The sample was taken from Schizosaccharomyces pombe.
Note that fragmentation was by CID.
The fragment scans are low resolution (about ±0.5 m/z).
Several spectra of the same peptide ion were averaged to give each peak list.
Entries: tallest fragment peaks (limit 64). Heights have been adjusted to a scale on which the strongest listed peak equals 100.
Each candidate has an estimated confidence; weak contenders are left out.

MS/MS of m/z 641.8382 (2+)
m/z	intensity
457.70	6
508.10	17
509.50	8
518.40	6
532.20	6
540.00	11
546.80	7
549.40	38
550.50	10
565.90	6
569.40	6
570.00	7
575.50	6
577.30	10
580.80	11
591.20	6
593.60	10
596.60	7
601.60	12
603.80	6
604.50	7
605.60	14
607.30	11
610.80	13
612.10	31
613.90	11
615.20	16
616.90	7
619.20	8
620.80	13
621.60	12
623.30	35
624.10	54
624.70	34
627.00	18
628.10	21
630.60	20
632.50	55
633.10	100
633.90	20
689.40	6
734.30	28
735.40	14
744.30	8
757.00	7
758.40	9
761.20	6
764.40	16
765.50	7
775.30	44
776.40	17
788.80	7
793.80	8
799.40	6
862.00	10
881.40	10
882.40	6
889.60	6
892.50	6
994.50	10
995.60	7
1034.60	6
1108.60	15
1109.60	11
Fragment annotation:
633.10	parent-H2O^2
775.30	y6
549.40	y4
734.30	b6
776.40	y6 isotope
508.10	b4
1108.60	b9
735.40	b6 isotope
540.00	y8^2
1109.60	b9 isotope
550.50	y4 isotope
881.40	b7
994.50	b8
758.40	y6-NH3
995.60	b8 isotope
532.20	y4-NH3
882.40	b7 isotope
Suggested sequence: GFFRPEFLNR
Assignment confidence: 99%
Mods: none
Chemical formula: C61H87N17O14
Monoisotopic mass: 1281.6618 Da
Bond coverage: 6 of 9
Protein match: Heat shock protein 104 (hsp104, O94641)